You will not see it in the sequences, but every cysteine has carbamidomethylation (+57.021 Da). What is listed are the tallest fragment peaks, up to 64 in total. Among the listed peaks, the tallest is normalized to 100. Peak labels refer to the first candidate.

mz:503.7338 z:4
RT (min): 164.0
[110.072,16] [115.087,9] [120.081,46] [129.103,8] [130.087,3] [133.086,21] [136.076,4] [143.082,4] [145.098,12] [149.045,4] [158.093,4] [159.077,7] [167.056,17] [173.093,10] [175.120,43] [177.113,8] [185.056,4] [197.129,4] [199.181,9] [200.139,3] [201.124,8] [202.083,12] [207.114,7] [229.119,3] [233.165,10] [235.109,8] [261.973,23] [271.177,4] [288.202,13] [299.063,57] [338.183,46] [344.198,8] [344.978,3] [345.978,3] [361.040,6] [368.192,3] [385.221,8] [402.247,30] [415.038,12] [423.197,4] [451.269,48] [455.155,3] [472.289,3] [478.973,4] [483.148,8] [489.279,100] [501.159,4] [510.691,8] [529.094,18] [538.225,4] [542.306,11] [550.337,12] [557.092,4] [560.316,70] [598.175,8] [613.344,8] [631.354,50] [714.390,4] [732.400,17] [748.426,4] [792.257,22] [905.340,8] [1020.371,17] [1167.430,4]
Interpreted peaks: y1 +R = 175.120; y2 +L = 288.202; y3 +N = 402.247; y4 +S = 489.279; y5 +A = 560.316; y6 +A = 631.354; y7 +T = 732.400; b4 = 483.148; b5 +N(+0.98) = 598.175; b7 +GH = 792.257; b8 +I = 905.340; b9 +D = 1020.371; b9++ = 510.691; b10 +F = 1167.430; y1-NH3 = 158.093; y2-NH3 = 271.177; y3-NH3 = 385.221; y5-H2O = 542.306; y6-H2O = 613.344; y7-H2O = 714.390; a4 = 455.155; internal AA-CO = 115.087; internal AA = 143.082; internal TA-CO = 145.098; internal AS = 159.077; internal TA = 173.093; internal ID-CO = 201.124; internal SN = 202.083; internal ID = 229.119; internal N(+0.98)GHI = 423.197; immonium H = 110.072; immonium F = 120.081
Putative peptide: DDDHN(+0.98)GHIDFITAASNLR (confident)
PTMs: deamidation on N5
Theoretical neutral mass: 2010.9031 Da
Error: +1.5 ppm
Share of listed intensity explained: 60%
Protein: Ubiquitin-like modifier-activating enzyme 6 (UBA6, A0AVT1)
Position in protein: 852-869
Measured neutral mass: 2010.906 Da

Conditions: Material from Homo sapiens was analysed. Experimental condition: strain: HEK293T; material: cells; method: Q Exactive, data-dependent MS/MS. Protease: trypsin. Precursor fragmentation: HCD.